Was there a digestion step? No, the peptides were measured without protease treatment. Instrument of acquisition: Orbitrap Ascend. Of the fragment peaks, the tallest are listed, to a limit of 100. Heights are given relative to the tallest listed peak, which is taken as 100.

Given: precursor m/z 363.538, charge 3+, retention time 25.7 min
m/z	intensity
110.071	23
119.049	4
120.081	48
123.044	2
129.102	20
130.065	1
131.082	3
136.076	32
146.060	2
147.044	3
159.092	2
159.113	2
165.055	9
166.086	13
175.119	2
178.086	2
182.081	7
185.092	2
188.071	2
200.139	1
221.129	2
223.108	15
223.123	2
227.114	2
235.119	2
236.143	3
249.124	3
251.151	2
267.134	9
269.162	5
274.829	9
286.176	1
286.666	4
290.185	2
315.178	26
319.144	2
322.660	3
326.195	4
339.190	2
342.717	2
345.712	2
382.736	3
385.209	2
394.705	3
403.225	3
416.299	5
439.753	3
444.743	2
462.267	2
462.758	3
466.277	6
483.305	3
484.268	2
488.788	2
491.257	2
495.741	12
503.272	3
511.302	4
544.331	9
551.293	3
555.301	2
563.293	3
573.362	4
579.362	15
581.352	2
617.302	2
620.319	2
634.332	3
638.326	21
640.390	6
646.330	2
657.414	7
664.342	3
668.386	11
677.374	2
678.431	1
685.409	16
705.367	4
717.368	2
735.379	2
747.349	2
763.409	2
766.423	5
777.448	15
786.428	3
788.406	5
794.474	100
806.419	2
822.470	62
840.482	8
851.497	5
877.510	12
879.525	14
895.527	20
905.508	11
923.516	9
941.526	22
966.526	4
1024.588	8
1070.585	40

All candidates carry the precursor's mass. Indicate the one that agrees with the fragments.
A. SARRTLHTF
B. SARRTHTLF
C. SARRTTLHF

The answer is SARRTLHTF, option A. The matched b and y ions number 9 for A, 6 for B and 6 for C.

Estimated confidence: confident, 99%
Assigned peaks: immonium H at 110.071, immonium F at 120.081, a2 at 131.082, y1 at 166.086, b4²⁺ at 236.143, y2-H2O at 249.124, y2 at 267.134, b5²⁺ at 286.666, b3 at 315.178, b7-NH3²⁺ at 403.225, b8²⁺ at 462.267, b5-NH3 at 555.301, a6 at 657.414, b6-NH3 at 668.386, b6 at 685.409, a7 at 794.474, b7 at 822.470, a8 at 895.527, b8-H2O at 905.508, b8 at 923.516